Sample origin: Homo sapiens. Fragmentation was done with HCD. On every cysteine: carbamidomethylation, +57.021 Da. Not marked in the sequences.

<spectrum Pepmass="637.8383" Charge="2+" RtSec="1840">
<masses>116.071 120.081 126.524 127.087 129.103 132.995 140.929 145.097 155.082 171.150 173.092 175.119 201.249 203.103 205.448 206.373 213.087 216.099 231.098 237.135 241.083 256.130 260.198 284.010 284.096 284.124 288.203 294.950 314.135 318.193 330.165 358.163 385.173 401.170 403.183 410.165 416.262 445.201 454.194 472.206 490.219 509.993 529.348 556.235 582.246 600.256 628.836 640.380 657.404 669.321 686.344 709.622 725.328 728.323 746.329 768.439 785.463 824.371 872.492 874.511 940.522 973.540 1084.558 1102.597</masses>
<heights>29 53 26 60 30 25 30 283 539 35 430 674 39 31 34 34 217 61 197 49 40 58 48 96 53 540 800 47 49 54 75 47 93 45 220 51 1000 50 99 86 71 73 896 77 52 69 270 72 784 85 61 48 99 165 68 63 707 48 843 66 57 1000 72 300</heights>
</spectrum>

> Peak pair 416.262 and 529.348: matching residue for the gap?
The residue mass of leucine or isoleucine (L/I) is 113.084, which matches the gap of 113.086.

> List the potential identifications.
ATETSQQLQLR (0.99)

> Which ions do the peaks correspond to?
145.10  a(2)
155.08  b(2)-H2O
173.09  b(2)
175.12  y(1)
203.10  int. TE-CO
213.09  int. TE-H2O
216.10  int. SQ
231.10  int. TE
284.12  b(3)-H2O
288.20  y(2)
385.17  b(4)-H2O
403.18  b(4)
416.26  y(3)
445.20  int. TSQQ
472.21  b(5)-H2O
490.22  b(5)
529.35  y(4)
628.84  parent-H2O 2+
640.38  y(5)-NH3
657.40  y(5)
728.32  b(7)-H2O
746.33  b(7)
768.44  y(6)-NH3
785.46  y(6)
872.49  y(7)
973.54  y(8)